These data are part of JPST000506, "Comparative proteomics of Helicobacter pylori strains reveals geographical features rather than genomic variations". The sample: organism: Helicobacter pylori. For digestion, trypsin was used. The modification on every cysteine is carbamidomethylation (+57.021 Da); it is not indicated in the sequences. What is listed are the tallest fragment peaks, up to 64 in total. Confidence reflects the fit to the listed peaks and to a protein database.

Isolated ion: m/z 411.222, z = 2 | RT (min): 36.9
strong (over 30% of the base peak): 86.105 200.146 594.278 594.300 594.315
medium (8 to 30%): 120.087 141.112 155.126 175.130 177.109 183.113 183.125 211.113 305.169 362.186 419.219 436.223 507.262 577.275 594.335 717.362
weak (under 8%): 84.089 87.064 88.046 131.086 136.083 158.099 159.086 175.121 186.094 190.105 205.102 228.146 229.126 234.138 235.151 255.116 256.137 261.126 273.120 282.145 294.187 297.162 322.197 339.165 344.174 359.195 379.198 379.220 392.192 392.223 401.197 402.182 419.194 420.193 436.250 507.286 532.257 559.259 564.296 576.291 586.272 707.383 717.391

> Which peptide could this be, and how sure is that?
NISAGGFR
Estimated probability: 0.99

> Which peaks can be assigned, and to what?
y1 = 175.121 | a2 = 200.146 | b2-NH3 = 211.113 | int(SAGG) = 273.120 | b3-H2O = 297.162 | y2-NH3 = 305.169 | y2 = 322.197 | y3-NH3 = 362.186 | y3 = 379.198 | y4-NH3 = 419.194 | y4 = 436.223 | y5 = 507.262 | y6-H2O = 576.291 | y6-NH3 = 577.275 | y6 = 594.300 | y7 = 707.383

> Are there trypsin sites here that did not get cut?
Count: 0.